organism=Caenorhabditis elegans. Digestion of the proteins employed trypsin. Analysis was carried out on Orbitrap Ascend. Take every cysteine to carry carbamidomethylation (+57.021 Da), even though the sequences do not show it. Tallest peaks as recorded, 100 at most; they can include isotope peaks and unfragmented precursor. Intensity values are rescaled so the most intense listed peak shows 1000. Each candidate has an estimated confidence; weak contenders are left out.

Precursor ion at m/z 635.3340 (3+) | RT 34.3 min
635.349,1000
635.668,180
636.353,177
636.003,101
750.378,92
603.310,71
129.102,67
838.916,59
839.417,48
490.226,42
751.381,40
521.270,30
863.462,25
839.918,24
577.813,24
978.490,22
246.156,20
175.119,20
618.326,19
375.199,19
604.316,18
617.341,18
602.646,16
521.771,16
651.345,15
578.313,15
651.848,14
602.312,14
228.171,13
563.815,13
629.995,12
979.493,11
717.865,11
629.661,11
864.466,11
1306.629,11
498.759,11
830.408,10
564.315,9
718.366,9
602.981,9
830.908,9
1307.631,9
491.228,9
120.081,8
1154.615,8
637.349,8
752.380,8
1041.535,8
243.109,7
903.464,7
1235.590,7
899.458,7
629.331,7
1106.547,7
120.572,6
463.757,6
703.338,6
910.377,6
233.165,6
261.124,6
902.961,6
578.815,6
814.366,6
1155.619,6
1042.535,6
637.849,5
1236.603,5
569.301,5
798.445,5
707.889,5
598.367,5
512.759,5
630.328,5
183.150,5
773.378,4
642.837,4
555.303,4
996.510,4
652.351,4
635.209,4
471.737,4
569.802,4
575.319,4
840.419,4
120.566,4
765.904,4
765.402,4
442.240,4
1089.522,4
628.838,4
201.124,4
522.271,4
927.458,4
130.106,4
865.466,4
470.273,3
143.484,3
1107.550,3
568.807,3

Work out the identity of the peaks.
imm F = 120.081 | y1 = 175.119 | b2 = 228.171 | NQ internal = 243.109 | y2 = 246.156 | y3 = 375.199 | NQKA internal = 442.240 | b8++ = 463.757 | b4 = 470.273 | y4 = 490.226 | y4 isotope = 491.228 | b9-NH3++ = 512.759 | b9++ = 521.270 | b9++ isotope = 521.771 | b9++ 2nd isotope = 522.271 | b10-H2O++ = 568.807 | b10-NH3++ = 569.301 | b10-NH3++ isotope = 569.802 | b10++ = 577.813 | b10++ isotope = 578.313 | b10++ 2nd isotope = 578.815 | b5 = 598.367 | y15+++ = 602.312 | y15+++ isotope = 602.646 | y15+++ 2nd isotope = 602.981 | y5 = 603.310 | y5 isotope = 604.316 | prec-H2O+++ = 629.331 | prec-NH3+++ = 629.661 | prec-NH3+++ isotope = 629.995 | prec-NH3+++ 2nd isotope = 630.328 | b11-NH3++ = 642.837 | b11++ = 651.345 | b11++ isotope = 651.848 | b11++ 2nd isotope = 652.351 | b12++ = 707.889 | y12++ = 717.865 | y12++ isotope = 718.366 | y6 = 750.378 | y6 isotope = 751.381 | y6 2nd isotope = 752.380 | b13++ = 765.402 | b13++ isotope = 765.904 | y13-NH3++ = 773.378 | b7 = 798.445 | y14-NH3++ = 830.408 | y14-NH3++ isotope = 830.908 | y14++ = 838.916 | y14++ isotope = 839.417 | y14++ 2nd isotope = 839.918 | y14++ 3rd isotope = 840.419 | y7 = 863.462 | y7 isotope = 864.466 | y7 2nd isotope = 865.466 | y15++ = 902.961 | y15++ isotope = 903.464 | y8 = 978.490 | y8 isotope = 979.493 | b9 = 1041.535 | b9 isotope = 1042.535 | y9-NH3 = 1089.522 | y9 = 1106.547 | y9 isotope = 1107.550 | b10 = 1154.615 | b10 isotope = 1155.619 | y10 = 1235.590 | y10 isotope = 1236.603 | y11 = 1306.629 | y11 isotope = 1307.631

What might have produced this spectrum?
VKNQKAEQDLFIDEAR (99%)